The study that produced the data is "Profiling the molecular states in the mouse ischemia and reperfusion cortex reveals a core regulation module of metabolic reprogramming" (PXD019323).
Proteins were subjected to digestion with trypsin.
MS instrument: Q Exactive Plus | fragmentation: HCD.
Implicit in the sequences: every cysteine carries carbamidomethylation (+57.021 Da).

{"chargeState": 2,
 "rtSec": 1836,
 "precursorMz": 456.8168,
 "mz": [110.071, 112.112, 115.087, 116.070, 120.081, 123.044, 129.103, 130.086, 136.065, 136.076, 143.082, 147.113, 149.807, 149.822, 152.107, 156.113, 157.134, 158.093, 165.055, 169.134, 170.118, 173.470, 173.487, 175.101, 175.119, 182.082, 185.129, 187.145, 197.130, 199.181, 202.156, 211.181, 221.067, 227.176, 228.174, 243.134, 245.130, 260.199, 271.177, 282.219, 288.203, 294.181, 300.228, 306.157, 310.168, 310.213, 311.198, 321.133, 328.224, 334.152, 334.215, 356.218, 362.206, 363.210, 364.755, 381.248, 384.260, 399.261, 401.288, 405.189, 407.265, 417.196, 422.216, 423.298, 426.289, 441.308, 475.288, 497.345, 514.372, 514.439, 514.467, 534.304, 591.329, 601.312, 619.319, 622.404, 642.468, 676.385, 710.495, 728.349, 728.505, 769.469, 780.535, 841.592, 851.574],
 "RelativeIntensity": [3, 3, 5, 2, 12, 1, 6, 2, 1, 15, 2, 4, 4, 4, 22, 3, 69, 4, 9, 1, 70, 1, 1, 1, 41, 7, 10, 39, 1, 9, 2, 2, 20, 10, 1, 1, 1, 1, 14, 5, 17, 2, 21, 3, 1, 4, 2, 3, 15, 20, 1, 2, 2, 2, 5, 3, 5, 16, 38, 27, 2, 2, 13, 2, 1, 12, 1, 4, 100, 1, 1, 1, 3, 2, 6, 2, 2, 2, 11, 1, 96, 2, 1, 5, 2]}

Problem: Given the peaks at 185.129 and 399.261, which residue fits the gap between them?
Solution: The difference is 214.132, which corresponds to lysine (K) with hydroxyisobutyrylation, residue mass 214.132.

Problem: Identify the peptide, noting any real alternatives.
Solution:
#1 ALK(+86.04)LIIR [highly likely, 90%]

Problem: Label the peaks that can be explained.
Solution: {"175.119": "y1", "288.203": "y2", "401.288": "y3", "514.372": "y4", "728.505": "y5", "364.755": "y5++", "841.592": "y6", "185.129": "b2", "399.261": "b3", "158.093": "y1-NH3", "271.177": "y2-NH3", "384.260": "y3-NH3", "497.345": "y4-NH3", "381.248": "b3-H2O", "157.134": "a2", "199.181": "int. LI-CO", "227.176": "int. LI", "300.228": "int. LK(+86.04)-CO", "328.224": "int. LK(+86.04)", "441.308": "int. LK(+86.04)L"}